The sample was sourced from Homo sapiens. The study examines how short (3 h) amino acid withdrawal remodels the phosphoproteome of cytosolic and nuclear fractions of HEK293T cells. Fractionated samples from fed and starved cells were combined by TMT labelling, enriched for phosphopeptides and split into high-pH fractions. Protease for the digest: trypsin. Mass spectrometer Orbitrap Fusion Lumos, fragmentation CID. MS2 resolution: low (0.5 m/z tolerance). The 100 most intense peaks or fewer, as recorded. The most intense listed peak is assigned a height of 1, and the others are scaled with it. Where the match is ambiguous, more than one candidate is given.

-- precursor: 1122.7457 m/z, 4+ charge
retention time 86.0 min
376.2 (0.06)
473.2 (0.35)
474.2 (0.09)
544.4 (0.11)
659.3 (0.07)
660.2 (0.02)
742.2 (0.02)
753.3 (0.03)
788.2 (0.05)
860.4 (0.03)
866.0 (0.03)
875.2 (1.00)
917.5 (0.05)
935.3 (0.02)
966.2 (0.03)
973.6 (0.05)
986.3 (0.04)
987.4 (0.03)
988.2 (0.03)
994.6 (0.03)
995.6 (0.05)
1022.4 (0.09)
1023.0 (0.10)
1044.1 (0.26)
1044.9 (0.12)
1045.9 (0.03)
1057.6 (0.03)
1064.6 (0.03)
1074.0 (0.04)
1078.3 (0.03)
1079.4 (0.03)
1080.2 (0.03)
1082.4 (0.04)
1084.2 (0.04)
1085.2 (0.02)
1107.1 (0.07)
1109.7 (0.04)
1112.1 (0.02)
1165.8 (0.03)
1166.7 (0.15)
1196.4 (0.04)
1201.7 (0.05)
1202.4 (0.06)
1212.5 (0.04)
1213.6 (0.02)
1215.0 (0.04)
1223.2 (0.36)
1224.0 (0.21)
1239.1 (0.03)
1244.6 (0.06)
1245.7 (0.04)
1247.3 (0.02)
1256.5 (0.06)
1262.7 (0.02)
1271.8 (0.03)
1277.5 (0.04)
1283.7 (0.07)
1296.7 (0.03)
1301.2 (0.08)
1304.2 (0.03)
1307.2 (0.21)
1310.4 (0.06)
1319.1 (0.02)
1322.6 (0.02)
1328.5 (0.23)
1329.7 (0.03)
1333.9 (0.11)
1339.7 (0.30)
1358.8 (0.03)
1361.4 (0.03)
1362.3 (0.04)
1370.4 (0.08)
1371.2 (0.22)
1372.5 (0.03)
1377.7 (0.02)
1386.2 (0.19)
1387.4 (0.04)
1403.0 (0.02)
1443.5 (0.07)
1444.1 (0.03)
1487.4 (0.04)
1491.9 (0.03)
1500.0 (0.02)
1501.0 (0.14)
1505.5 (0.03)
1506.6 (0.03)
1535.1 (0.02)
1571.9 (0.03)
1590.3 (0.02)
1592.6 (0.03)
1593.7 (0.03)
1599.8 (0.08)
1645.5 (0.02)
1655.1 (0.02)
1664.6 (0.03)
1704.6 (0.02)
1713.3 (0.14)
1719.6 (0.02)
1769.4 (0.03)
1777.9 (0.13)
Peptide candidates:
- [+229.1629]-QQLEEEEENFSRPQIDENPLDDNS[+79.9663]EEEM[+15.9949]EDAPK[+229.1629] [very strong]
Modifications: a TMT 6/10/11-plex tag on the N-terminus, phosphorylation on S24, oxidation on M28 and a TMT 6/10/11-plex tag on K33
Monoisotopic mass: 4486.9525 Da
Explained intensity: 40%
Bonds covered: 14 of 32
Organism: Homo sapiens
Order taken from the database: Q1-E8, F10-S11, P13-I15, D16-N18, D21-S24, E27-E29
Peaks accounted for:
875.2 → b12++
1223.2 → b18++
473.2 → y2
1044.1 → b15++
1328.5 → b20++
544.4 → y3
1022.4 → y15++
474.2 → y2 M+1
1370.4 → y21++
659.3 → y4
1244.6 → b8
376.2 → y1
1245.7 → b8 M+1
1064.6 → y7
1358.8 → b9
1593.7 → b11 M+1
1592.6 → b11
1271.8 → b19++
1322.6 → y9
660.2 → y4 M+1